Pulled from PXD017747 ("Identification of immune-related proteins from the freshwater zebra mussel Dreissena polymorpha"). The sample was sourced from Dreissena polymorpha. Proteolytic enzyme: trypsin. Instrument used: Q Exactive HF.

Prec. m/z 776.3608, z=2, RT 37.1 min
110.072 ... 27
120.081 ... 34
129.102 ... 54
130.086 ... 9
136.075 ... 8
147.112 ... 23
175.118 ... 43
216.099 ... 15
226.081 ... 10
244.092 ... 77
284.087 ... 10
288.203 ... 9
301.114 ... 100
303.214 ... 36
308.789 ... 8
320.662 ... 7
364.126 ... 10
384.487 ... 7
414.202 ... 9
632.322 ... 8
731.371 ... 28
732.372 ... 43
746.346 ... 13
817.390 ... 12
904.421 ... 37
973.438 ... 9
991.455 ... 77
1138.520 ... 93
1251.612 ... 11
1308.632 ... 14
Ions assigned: y1 +R (175.118) | y6 (746.346) | y7 +A (817.390) | y8 +S (904.421) | y9 +S (991.455) | y10 +F (1138.520) | y11 +L (1251.612) | y12 +G (1308.632) | b2 +NE (244.092) | b3 +G (301.114) | b4 +L (414.202) | y9-H2O (973.438) | b2-H2O (226.081) | b3-NH3 (284.087) | a2 (216.099) | imm(F) (120.081)
First choice: NEGLFSSANQSQNR, 0.99
PTMs: none
Calculated monoisotopic mass: 1550.7073 Da
From protein: peptidylprolyl isomerase (DPMN_150611, A0A9D4FI06)
Position in protein: 598-611
Neutral mass: 1550.707 Da